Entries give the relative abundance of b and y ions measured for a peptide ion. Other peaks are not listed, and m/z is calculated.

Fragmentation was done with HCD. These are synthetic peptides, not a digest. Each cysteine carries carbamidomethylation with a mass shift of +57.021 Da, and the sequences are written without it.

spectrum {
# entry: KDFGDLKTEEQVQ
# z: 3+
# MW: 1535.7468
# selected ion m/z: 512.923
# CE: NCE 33
peak_mz,height,label
147.076,100,y1
244.129,11,b2
246.145,11,y2
391.198,4,b3
448.219,2,b4
517.761,4,b9++
563.246,10,b5
573.786,2,y10++
582.283,7,b10++
646.312,12,b11++
647.320,3,y11++
676.330,11,b6
695.846,4,b12++
804.425,3,b7
905.473,1,b8
}

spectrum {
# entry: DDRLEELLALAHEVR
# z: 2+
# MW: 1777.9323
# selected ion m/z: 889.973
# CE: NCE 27
peak_mz,height,label
175.119,9,y1
274.187,20,y2
387.162,4,b3
403.230,1,y3
540.289,2,y4
611.326,3,y5
629.289,5,b5
724.410,2,y6
753.383,6,b13++
758.332,5,b6
774.946,44,y13++
795.447,4,y7
802.918,3,b14++
832.460,100,y14++
908.531,3,y8
984.500,1,b8
1021.615,4,y9
1150.658,6,y10
1168.621,2,b10
1239.658,2,b11
1279.700,2,y11
1376.717,1,b12
1392.785,3,y12
1505.759,7,b13
1604.828,3,b14
}

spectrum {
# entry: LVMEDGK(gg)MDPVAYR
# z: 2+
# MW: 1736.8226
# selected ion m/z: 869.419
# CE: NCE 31
peak_mz,height,label
175.119,10,y1
213.160,32,b2
338.182,12,y2
344.200,7,b3
409.219,13,y3
547.277,3,y8++
588.270,3,b5
605.341,100,y5
633.301,7,y10++
697.822,4,y11++
720.367,26,y6
763.342,24,y12++
812.877,9,y13++
851.408,45,y7
887.429,3,b7
1018.470,3,b8
1093.546,7,y8
1133.497,8,b9
1150.567,32,y9
1265.594,25,y10
1394.637,15,y11
1525.677,15,y12
}

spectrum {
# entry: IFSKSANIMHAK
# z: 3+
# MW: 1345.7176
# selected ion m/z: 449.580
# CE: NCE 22
peak_mz,height,label
147.113,1,y1
218.150,2,y2
261.160,8,b2
300.170,1,y5++
355.209,3,y3
357.192,2,y6++
486.249,7,y4
500.274,5,y9++
543.790,78,y10++
565.295,2,b10++
599.333,3,y5
600.813,1,b11++
617.324,100,y11++
713.376,1,y6
748.399,3,b7
784.413,2,y7
871.445,8,y8
}

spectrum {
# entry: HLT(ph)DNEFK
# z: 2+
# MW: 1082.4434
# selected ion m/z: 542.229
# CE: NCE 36
peak_mz,height,label
147.113,46,y1
251.150,100,b2
294.181,39,y2
423.224,4,y3
432.164,4,b3
537.267,12,y4
547.191,8,b4
652.294,5,y5
661.234,14,b5
790.277,17,b6
}

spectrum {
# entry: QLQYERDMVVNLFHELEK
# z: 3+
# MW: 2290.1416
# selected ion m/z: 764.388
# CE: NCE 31
peak_mz,height,label
147.113,48,y1
242.150,36,b2
276.155,11,y2
328.174,6,y5++
389.239,21,y3
467.225,11,b7++
515.272,30,y8++
518.282,21,y4
532.745,23,b8++
564.806,26,y9++
582.279,11,b9++
655.341,73,y5
688.835,9,b11++
802.409,100,y6
879.946,20,y14++
887.441,6,b14++
915.493,32,y7
951.962,9,b15++
961.477,47,y15++
1008.504,11,b16++
1025.507,70,y16++
1029.536,82,y8
1064.483,38,b8
1073.025,9,b17++
1082.049,12,y17++
1128.605,50,y9
1163.551,27,b9
1262.620,9,b10
}

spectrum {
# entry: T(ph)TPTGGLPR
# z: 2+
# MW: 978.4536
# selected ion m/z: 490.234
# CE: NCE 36
peak_mz,height,label
175.119,11,y1
272.172,11,y2
300.677,2,y6++
349.203,48,y7++
385.256,3,y3
399.727,2,y8++
442.277,10,y4
499.299,63,y5
600.346,100,y6
697.399,80,y7
798.447,18,y8
}